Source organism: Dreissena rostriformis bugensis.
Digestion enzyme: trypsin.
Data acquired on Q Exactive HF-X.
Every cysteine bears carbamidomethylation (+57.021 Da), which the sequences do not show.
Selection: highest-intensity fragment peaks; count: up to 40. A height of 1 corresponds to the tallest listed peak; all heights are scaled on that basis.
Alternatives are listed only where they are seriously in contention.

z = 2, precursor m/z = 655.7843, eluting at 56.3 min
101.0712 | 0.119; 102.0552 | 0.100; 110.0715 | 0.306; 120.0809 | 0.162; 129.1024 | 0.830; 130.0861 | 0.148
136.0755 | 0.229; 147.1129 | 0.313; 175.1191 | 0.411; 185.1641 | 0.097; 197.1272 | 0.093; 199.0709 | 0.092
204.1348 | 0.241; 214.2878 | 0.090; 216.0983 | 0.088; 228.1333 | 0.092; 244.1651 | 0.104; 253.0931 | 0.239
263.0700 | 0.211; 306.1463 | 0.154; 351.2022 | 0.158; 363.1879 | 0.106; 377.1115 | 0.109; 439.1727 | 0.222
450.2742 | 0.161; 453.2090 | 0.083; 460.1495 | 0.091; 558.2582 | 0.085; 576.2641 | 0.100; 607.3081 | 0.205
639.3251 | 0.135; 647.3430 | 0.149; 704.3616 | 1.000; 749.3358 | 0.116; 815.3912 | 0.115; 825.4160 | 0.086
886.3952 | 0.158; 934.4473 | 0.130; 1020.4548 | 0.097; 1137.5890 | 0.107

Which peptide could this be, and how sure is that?
M[Oxidation]DNTEPPFSEK [99%]

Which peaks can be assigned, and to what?
y1 147.11, y3 363.19, y5 607.31, y6 704.36, y8 934.45, b2 263.07, b3 377.11, y1-H2O 129.10, y1-NH3 130.09, y7-H2O 815.39, b2-CH4SO 199.07, b4-H2O 460.15, PPFSE internal 558.26, E immonium 102.06, F immonium 120.08